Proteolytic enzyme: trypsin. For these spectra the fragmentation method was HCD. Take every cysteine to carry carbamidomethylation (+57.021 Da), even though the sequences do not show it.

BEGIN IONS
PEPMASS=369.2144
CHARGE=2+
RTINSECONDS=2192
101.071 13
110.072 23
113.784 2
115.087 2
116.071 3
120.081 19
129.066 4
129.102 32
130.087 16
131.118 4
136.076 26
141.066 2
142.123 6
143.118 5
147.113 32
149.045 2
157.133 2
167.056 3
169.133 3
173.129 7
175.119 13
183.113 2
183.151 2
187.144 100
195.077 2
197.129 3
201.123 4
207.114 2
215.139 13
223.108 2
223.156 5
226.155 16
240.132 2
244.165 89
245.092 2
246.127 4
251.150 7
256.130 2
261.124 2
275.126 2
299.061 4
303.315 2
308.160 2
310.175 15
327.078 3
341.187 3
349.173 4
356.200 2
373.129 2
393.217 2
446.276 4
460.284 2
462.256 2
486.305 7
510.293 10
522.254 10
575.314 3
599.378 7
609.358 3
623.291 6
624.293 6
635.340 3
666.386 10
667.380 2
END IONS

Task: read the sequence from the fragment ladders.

Taking the precursor at m/z 369.2144 with its charge of 2+, we get a neutral mass of 736.414 Da.

y ions in order from the C-terminus, measured from water plus a proton (19.018):
y1 147.113: +128.095 = K
y2 310.175: +163.062 = Y
y4 510.293: +200.118 = perhaps L/I + S, or T + V (order unknown)
y5 609.358: +99.065 = V
y6 666.386: +57.028 = G
Gap from the last y ion to MH+: 71.04 = A

From these steps alone: AGV<200.118>YK.

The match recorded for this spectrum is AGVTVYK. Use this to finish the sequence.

200.118 Da is TV, whose residues add up to 200.116.
Whole peptide: calculated 736.412 Da, measured 736.414.

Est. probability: 98%
Peak identities: a2 = 101.07, b2 = 129.07, y1-H2O = 129.10, y1-NH3 = 130.09, imm Y = 136.08, y1 = 147.11, y2 = 310.18, y4 = 510.29, y5 = 609.36, y6 = 666.39